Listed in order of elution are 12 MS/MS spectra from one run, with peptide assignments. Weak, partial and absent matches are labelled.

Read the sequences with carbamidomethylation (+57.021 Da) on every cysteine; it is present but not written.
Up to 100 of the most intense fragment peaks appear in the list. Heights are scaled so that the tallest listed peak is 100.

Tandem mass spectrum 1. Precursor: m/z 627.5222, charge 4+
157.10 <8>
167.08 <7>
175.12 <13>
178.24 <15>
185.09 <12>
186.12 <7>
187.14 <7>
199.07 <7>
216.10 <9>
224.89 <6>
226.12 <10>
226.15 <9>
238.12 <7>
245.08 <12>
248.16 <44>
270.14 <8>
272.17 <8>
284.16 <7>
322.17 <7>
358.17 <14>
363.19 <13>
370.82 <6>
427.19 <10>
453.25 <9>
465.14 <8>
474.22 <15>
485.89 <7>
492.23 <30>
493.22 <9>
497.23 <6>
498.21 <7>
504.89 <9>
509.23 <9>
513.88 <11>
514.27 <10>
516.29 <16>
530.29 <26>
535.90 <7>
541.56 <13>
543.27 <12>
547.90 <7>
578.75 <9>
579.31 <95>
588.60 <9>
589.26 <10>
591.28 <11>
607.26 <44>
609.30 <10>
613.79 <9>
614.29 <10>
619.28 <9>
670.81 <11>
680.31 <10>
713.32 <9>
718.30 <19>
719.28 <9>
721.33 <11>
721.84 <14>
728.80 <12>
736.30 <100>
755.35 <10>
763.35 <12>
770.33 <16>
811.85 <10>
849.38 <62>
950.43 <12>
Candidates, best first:
  KNDGVKESSES(+79.97)TNTTIEDEDTK (0.25)
  KNDGVKESS(+79.97)ESTNTTIEDEDTK (0.25)
  KNDGVKES(+79.97)SESTNTTIEDEDTK (0.25)
  KNDGVKESSEST(+79.97)NTTIEDEDTK (0.10)
The fragments leave the site open.
Peak identities for the first candidate:
157.10: int GV
216.10: int TN
226.12: b2-NH3
245.08: int ED
248.16: y2
358.17: b3
363.19: y3
474.22: y4-H2O
492.23: y4
497.23: b5-NH3
514.27: b5
607.26: y5
718.30: y6-H2O
719.28: y6-NH3
728.80: b13(2+)
736.30: y6
770.33: b14-H2O(2+)
849.38: y7
950.43: y8

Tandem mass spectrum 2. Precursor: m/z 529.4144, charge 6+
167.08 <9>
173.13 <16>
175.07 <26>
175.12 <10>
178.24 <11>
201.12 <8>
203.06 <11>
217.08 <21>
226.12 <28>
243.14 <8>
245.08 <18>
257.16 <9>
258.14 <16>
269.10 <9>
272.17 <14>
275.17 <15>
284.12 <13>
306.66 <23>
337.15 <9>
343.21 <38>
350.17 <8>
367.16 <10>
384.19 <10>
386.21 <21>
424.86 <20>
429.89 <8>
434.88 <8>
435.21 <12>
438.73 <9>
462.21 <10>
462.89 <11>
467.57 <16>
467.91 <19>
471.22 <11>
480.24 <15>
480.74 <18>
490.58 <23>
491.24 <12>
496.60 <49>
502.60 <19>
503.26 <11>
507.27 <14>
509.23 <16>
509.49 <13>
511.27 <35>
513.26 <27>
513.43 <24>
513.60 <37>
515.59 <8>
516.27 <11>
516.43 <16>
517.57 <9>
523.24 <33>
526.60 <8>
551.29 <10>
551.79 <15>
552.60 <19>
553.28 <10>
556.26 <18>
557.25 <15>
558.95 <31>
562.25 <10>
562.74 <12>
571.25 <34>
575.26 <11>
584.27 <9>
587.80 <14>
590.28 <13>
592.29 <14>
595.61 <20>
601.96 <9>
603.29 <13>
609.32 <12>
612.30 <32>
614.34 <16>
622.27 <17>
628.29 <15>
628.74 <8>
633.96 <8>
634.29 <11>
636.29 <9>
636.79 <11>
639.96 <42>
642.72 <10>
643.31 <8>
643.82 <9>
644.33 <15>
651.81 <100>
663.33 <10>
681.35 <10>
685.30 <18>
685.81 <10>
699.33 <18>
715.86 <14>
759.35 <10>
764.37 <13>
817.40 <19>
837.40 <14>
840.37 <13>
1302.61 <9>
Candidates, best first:
  DSVMHQKDEALDEENKPGGQQDKTSEQK (0.90)
Peak identities:
175.07: a2
203.06: b2
257.16: y2-H2O
258.14: y2-NH3
275.17: y2
284.12: b3-H2O
434.88: y12(3+)
471.22: b8(2+)
491.24: y4
515.59: y14(3+)
562.25: b10-H2O(2+)
562.74: b10-NH3(2+)
571.25: b10(2+)
575.26: y5-NH3
592.29: y5
603.29: y11(2+)
639.96: y17(3+)
643.31: y12-NH3(2+)
643.82: y12-NH3(2+) isotope
651.81: y12(2+)
685.30: b12(2+)
715.86: y13(2+)
764.37: y14-NH3(2+)
817.40: y7-H2O
837.40: y15(2+)
1302.61: y12

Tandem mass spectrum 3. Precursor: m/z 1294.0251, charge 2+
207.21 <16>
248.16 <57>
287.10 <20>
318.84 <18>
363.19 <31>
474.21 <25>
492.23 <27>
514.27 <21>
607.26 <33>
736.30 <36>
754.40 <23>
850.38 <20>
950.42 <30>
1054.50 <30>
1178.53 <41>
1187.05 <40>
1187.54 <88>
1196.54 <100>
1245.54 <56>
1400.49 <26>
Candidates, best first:
  KNDGVKES(+79.97)SES(+79.97)TNTTIEDEDTK (0.15)
  KNDGVKESS(+79.97)ES(+79.97)TNTTIEDEDTK (0.10)
  KNDGVKES(+79.97)S(+79.97)ESTNTTIEDEDTK (0.10)
  KNDGVKES(+79.97)SESTNT(+79.97)TIEDEDTK (0.05)
  anything else (0.60)
The fragments leave the site open.
Peak identities for the first candidate:
248.16: y2
287.10: int NDG
363.19: y3
474.21: y4-H2O
492.23: y4
514.27: b5
607.26: y5
736.30: y6
950.42: y8

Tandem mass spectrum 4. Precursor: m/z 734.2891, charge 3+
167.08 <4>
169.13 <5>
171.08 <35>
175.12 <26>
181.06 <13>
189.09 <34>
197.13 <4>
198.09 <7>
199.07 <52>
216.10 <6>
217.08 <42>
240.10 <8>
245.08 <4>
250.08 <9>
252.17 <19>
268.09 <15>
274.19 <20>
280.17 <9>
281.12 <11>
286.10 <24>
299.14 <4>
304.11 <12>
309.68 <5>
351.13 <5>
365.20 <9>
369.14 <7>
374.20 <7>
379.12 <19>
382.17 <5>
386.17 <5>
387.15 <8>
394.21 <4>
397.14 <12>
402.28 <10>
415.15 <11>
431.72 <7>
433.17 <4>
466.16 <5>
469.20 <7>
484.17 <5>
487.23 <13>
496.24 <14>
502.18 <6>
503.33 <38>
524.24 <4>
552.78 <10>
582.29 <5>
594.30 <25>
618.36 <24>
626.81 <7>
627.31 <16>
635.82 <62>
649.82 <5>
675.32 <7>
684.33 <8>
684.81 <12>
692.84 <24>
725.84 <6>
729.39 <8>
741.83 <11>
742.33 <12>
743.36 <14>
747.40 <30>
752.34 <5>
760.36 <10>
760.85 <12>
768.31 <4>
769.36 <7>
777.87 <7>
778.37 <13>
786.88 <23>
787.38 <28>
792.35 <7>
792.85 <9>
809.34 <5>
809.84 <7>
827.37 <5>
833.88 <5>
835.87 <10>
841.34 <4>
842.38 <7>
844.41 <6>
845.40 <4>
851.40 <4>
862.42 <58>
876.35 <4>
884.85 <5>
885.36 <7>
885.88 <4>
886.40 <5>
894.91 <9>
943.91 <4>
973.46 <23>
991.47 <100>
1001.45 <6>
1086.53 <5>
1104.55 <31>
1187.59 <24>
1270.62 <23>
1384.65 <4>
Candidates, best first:
  ESSESTNT(+79.97)T(+79.97)IEDEDTKVR (0.90)
  ESSEST(+79.97)NTT(+79.97)IEDEDTKVR (0.10)
The fragments leave the site open.
Peak identities for the first candidate:
175.12: y1
189.09: a2
198.09: int TN-H2O
199.07: b2-H2O
216.10: int TN
217.08: b2
245.08: int ED
252.17: y4(2+)
274.19: y2
286.10: b3-H2O
304.11: b3
309.68: y5(2+)
365.20: y6-H2O(2+)
374.20: y6(2+)
402.28: y3
415.15: b4-H2O
431.72: y7(2+)
487.23: y8-H2O(2+)
496.24: y8(2+)
502.18: b5-H2O
503.33: y4
552.78: y9(2+)
594.30: y10-H3PO4(2+)
618.36: y5
729.39: y6-H2O
741.83: y12-H3PO4(2+)
742.33: y12-H3PO4(2+) isotope
747.40: y6
792.35: y13-H3PO4(2+)
792.85: y13-H3PO4(2+) isotope
835.87: y14-H3PO4(2+)
841.34: y13(2+)
844.41: y7-H2O
845.40: y7-NH3
862.42: y7
884.85: y14(2+)
885.36: y14(2+) isotope
943.91: y16-H3PO4(2+)
973.46: y8-H2O
991.47: y8
1104.55: y9
1187.59: y10-H3PO4

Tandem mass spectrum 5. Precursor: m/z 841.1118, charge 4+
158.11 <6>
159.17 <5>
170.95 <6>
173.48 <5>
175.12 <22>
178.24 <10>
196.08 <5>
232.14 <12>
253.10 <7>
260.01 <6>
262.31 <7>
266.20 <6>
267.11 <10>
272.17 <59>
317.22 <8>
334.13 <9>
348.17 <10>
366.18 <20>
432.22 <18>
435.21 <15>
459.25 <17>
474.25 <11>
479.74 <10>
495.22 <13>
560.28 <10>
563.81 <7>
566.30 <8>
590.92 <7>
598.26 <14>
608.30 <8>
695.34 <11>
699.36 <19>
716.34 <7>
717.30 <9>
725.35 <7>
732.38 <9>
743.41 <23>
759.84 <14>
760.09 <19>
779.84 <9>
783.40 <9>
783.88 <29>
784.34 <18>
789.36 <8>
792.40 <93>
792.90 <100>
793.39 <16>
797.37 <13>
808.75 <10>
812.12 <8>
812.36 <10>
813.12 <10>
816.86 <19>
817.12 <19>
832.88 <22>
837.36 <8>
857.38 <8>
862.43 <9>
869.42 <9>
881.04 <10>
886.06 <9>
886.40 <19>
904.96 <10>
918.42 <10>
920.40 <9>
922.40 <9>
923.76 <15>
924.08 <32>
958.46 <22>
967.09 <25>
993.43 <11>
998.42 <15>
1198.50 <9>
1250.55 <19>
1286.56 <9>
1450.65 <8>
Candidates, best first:
  LDHELSLDRESEAGTGSSEHEDGEREGS(+79.97)PR (0.90)
Peak identities:
175.12: y1
272.17: y2
348.17: b6(2+)
366.18: b3
435.21: y8-H3PO4(2+)
495.22: b4
608.30: b5
695.34: b6
869.42: y8-H3PO4
920.40: y18-H3PO4(2+)
1250.55: y11-H3PO4

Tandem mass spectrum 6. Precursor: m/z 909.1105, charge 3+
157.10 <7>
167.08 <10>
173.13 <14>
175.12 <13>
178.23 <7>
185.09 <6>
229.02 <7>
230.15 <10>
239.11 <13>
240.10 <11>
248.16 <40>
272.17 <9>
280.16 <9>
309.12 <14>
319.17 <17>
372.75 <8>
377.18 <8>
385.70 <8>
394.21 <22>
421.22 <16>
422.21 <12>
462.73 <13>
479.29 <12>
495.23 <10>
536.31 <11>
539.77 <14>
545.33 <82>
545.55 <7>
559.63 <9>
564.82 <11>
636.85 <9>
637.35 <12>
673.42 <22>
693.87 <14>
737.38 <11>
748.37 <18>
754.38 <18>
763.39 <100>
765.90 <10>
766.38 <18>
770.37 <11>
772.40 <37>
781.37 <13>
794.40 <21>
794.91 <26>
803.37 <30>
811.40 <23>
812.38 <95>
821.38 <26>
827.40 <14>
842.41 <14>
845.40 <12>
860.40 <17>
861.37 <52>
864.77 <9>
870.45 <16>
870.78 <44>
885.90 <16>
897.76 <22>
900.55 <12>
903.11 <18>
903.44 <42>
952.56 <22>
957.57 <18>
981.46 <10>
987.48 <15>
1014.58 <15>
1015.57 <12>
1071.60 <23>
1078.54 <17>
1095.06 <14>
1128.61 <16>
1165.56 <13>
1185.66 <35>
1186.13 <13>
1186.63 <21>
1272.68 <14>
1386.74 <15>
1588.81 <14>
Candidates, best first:
  QQS(+79.97)LSKEGSIGGSGGSGGGGGGGLKPSITK (0.85)
  QQSLS(+79.97)KEGSIGGSGGSGGGGGGGLKPSITK (0.15)
The fragments leave the site open.
Peak identities for the first candidate:
230.15: y2-H2O
239.11: b2-H2O
240.10: b2-NH3
248.16: y2
479.29: y10(2+)
536.31: y12(2+)
545.33: y5
564.82: y13(2+)
636.85: y15(2+)
637.35: y15(2+) isotope
673.42: y6
693.87: y17(2+)
737.38: y18(2+)
765.90: y19(2+)
794.40: y20(2+)
794.91: y20(2+) isotope
900.55: y9
903.11: precursor-H2O(3+)
903.44: precursor-NH3(3+)
957.57: y10
987.48: y24(2+)
1014.58: y11
1071.60: y12
1095.06: y26(2+)
1185.66: y14
1186.13: y28-H3PO4(2+)
1186.63: y28-H3PO4(2+) isotope
1272.68: y15
1386.74: y17

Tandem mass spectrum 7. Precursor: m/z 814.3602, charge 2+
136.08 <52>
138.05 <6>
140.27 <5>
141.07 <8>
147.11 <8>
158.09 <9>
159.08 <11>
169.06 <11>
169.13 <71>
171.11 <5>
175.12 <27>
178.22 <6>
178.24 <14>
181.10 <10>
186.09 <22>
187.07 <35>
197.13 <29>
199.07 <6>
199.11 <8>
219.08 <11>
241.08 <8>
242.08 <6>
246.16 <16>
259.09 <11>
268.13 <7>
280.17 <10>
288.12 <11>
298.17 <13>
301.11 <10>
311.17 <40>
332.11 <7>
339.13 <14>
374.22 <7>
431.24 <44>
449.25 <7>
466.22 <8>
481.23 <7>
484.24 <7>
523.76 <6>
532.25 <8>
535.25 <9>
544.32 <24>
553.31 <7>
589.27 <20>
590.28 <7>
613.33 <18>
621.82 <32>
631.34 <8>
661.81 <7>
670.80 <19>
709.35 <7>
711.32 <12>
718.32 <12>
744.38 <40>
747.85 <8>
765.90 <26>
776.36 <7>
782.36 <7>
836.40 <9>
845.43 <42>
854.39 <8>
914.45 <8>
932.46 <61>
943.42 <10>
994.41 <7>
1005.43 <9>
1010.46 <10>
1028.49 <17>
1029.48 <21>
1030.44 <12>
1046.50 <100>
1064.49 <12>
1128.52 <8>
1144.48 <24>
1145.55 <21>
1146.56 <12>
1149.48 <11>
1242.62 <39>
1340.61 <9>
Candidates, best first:
  GETPVNSTMS(+79.97)IGQAR (0.99)
Peak identities:
158.09: y1-NH3
159.08: a2
169.06: b2-H2O
169.13: int PV-CO
171.11: int IG
175.12: y1
181.10: int TP-H2O
186.09: int GQ
187.07: b2
197.13: int PV
199.11: int TP
246.16: y2
280.17: int TPV-H2O
288.12: b3
298.17: int TPV
311.17: int PVN
431.24: y4
466.22: b5-H2O
484.24: b5
523.76: y10-H3PO4(2+)
544.32: y5
621.82: y12-H3PO4(2+)
661.81: y12-H2O(2+)
670.80: y12(2+)
711.32: y6
744.38: y7-H3PO4
845.43: y8-H3PO4
932.46: y9-H3PO4
943.42: y8
1030.44: y9
1046.50: y10-H3PO4
1144.48: y10
1242.62: y12-H3PO4
1340.61: y12

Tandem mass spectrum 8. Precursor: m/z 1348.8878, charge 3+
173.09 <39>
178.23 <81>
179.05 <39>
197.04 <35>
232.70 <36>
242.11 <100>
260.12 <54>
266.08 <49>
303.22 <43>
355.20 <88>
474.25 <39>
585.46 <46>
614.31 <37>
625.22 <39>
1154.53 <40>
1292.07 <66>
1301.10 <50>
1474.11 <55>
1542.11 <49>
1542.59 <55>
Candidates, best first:
  TASLTSASS(+79.97)VDGSRPQPCAHSDSSEGMGQVNHTMEVSC (0.10)
  TASLTSASSVDGSRPQPCAHSDSS(+79.97)EGMGQVNHTMEVSC (0.10)
  TASLTSASSVDGS(+79.97)RPQPCAHSDSSEGMGQVNHTMEVSC (0.10)
  TASLTS(+79.97)ASSVDGSRPQPCAHSDSSEGMGQVNHTMEVSC (0.05)
  anything else (0.65)
The fragments leave the site open.
Peak identities for the first candidate:
173.09: b2
179.05: y1
242.11: b3-H2O
260.12: b3
266.08: y2
355.20: b4-H2O
474.25: b5
614.31: b7-H2O

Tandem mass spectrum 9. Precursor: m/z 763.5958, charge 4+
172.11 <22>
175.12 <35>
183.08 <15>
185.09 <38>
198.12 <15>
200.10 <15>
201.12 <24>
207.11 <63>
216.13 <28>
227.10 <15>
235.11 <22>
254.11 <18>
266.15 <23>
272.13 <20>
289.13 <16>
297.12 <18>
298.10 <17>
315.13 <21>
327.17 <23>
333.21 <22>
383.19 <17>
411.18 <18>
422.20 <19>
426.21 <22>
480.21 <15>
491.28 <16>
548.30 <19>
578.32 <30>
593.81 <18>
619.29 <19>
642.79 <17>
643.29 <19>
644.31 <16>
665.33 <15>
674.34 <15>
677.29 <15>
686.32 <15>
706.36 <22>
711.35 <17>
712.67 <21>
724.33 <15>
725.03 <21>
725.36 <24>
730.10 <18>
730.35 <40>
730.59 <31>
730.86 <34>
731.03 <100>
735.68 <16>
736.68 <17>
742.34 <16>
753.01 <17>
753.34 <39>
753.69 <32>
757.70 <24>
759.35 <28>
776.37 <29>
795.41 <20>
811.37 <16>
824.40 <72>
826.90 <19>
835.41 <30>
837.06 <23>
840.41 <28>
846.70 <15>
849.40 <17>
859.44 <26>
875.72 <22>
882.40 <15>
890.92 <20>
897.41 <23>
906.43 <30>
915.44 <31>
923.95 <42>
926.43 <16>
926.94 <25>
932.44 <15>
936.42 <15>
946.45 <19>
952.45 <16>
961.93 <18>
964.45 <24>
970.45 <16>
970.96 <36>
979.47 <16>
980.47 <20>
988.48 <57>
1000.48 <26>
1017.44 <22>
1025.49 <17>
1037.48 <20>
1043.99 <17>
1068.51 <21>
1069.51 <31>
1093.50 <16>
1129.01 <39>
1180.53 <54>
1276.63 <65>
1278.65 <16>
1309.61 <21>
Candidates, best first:
  QADLSFSS(+79.97)PVEMKNEKSEEEQSSASVK (0.75)
  QADLSFS(+79.97)SPVEMKNEKSEEEQSSASVK (0.15)
  QADLS(+79.97)FSSPVEMKNEKSEEEQSSASVK (0.10)
The fragments leave the site open.
Peak identities for the first candidate:
172.11: a2
183.08: b2-NH3
200.10: b2
297.12: b3-H2O
298.10: b3-NH3
315.13: b3
333.21: y3
411.18: b4-NH3
491.28: y5
578.32: y6
644.31: b6-H2O
706.36: y7
712.67: y19(3+)
759.35: precursor-NH3(4+)
776.37: y14(2+)
835.41: y8
840.41: y15(2+)
897.41: y16-NH3(2+)
915.44: b9-H3PO4
936.42: b16(2+)
946.45: y9-H2O
961.93: y17-NH3(2+)
964.45: y9
970.45: y17(2+)
970.96: y17(2+) isotope
1068.51: y19(2+)
1093.50: y10
1180.53: y11

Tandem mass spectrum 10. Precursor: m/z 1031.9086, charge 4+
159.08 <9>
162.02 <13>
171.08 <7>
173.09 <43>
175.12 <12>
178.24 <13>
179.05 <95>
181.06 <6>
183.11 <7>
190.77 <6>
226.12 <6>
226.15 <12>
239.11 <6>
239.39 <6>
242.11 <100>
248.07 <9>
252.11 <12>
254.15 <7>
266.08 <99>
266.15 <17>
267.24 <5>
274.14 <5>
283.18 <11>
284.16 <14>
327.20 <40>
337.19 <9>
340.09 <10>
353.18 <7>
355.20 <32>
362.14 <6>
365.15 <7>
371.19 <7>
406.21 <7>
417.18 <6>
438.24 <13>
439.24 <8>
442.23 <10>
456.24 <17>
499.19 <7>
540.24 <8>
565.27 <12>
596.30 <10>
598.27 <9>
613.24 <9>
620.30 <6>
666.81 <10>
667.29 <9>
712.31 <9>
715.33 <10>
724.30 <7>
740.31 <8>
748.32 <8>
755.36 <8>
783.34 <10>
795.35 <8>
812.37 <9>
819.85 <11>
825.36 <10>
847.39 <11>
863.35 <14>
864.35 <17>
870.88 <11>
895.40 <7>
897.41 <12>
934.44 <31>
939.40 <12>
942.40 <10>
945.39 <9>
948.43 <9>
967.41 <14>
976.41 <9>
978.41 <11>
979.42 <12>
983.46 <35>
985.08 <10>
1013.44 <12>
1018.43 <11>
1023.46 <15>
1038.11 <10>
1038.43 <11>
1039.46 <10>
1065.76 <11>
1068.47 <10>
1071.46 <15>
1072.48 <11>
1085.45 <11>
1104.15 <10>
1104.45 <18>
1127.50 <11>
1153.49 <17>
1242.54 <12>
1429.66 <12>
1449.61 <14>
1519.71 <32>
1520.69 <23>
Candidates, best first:
  TAS(+79.97)LTSAS(+79.97)SVDGSRPQPCAHSDSSEGMGQVNHTMEVSC (0.20)
  TAS(+79.97)LTSASS(+79.97)VDGSRPQPCAHSDSSEGMGQVNHTMEVSC (0.15)
  TAS(+79.97)LTS(+79.97)ASSVDGSRPQPCAHSDSSEGMGQVNHTMEVSC (0.15)
  TAS(+79.97)LTSASSVDGS(+79.97)RPQPCAHSDSSEGMGQVNHTMEVSC (0.05)
  anything else (0.45)
The fragments leave the site open.
Peak identities for the first candidate:
173.09: b2
179.05: y1
242.11: b3-H3PO4
248.07: y2-H2O
266.08: y2
340.09: b3
355.20: b4-H3PO4
362.14: int TME
365.15: y3
456.24: b5-H3PO4
724.30: b20(3+)
863.35: y7
967.41: b10-H3PO4
1449.61: y13

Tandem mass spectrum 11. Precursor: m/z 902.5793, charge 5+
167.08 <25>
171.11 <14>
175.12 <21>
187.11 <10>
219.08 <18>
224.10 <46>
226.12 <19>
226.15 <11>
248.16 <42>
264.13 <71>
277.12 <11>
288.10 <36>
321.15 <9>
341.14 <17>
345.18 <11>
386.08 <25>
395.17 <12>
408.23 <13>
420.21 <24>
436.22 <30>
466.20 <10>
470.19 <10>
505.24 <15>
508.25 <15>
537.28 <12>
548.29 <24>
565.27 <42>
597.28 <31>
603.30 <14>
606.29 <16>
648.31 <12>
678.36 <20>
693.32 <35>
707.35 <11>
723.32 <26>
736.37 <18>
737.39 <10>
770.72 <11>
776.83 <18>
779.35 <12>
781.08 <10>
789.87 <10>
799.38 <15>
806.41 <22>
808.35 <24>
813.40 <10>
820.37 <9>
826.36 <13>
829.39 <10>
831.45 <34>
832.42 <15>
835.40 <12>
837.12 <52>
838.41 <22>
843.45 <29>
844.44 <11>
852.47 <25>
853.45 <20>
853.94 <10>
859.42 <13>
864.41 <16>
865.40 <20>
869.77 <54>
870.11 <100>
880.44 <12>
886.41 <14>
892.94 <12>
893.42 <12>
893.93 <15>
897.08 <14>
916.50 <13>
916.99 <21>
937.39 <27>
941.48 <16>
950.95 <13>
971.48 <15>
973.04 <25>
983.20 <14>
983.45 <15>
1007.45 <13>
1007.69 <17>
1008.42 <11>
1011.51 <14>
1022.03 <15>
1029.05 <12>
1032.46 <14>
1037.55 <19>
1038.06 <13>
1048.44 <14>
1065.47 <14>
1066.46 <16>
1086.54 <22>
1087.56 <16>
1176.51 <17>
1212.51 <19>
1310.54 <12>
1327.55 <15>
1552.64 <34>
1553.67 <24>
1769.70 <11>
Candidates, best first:
  M(+15.99)AS(+79.97)PPPSGPPSAAHTPFHQS(+79.97)PVEEKSEPQDFQEDSWGDTK (0.50)
  M(+15.99)AS(+79.97)PPPSGPPSAAHT(+79.97)PFHQSPVEEKSEPQDFQEDSWGDTK (0.20)
  M(+15.99)AS(+79.97)PPPSGPPS(+79.97)AAHTPFHQSPVEEKSEPQDFQEDSWGDTK (0.10)
  anything else (0.20)
The fragments leave the site open.
Peak identities for the first candidate:
219.08: b2
248.16: y2
288.10: b3-H3PO4
341.14: int PQD
345.18: y3-H2O
386.08: b3
420.21: y4
565.27: int PSAAHT
606.29: y5
693.32: y6
723.32: b8-H3PO4
776.83: y13(2+)
808.35: y7
820.37: b9-H3PO4
937.39: y8
1048.44: y9-NH3
1065.47: y9
1212.51: y10
1310.54: y11-NH3
1327.55: y11
1552.64: y13

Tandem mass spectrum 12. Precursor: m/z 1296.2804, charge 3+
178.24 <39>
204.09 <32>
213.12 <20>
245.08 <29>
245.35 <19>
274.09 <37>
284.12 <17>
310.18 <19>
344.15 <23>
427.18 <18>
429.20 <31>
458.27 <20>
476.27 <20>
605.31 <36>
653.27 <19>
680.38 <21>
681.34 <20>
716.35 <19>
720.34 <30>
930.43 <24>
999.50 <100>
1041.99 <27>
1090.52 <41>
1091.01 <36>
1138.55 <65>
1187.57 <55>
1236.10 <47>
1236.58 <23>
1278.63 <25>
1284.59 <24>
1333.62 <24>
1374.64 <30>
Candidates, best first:
  ALDEVTSSQPPPPPPPPPPTQEAQETTPS(+79.97)LDEELSK (0.55)
  anything else (0.45)
Peak identities:
344.15: int DEV
429.20: b4
476.27: y4
605.31: y5
716.35: b7
720.34: y6
999.50: y9-H3PO4
1138.55: y21-H3PO4(2+)
1284.59: y23(2+)

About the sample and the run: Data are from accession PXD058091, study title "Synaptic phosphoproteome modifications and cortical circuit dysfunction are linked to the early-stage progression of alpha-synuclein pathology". Sample source (organism): Mus musculus. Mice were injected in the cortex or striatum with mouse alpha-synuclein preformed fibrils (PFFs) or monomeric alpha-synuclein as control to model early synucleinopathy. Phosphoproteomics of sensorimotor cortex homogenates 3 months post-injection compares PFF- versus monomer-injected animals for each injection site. Recorded for this sample: strain: C57; material: sensorimotor cortex homogenate; treatment: alpha-synuclein preformed fibrils; time: 3 months post-injection; extract: phosphopeptide enrichment (PolyMAC). Proteins were digested with trypsin. Spectra were recorded on Orbitrap Fusion Lumos using HCD fragmentation.